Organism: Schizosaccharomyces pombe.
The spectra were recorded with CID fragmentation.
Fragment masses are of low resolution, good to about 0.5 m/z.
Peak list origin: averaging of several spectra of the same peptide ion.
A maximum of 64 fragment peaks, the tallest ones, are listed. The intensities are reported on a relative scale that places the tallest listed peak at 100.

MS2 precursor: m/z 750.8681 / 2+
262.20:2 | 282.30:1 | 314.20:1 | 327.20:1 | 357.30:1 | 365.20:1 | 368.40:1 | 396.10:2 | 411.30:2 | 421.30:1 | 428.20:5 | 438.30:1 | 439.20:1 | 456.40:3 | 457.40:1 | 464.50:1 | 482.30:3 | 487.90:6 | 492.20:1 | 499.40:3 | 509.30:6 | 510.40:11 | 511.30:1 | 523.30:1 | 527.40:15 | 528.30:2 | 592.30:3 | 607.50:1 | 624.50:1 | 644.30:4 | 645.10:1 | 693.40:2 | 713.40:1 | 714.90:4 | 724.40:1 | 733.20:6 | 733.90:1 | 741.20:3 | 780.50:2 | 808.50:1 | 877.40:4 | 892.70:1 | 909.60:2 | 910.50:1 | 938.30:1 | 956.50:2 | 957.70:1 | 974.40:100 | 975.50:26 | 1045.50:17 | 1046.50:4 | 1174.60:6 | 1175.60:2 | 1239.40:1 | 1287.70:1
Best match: VNIEAPPSTSQDSR (0.99)
Molecular formula: C61H101N19O25
Cleavages seen: 8 of 13
Order taken from the database: V1-N2, P7-S8, S10-D12, S13-R14
Peak labels: 262.20: y2, 428.20: a4, 456.40: b4, 457.40: b4 13C, 487.90: y9(2+), 499.40: a5, 509.30: b5-18, 510.40: b5-17, 511.30: b5-17 13C, 527.40: b5, 528.30: b5 13C, 592.30: y5, 644.30: y12(2+), 693.40: y6, 808.50: b8, 877.40: y8, 956.50: y9-18, 974.40: y9, 975.50: y9 13C, 1045.50: y10, 1046.50: y10 13C, 1174.60: y11, 1175.60: y11 13C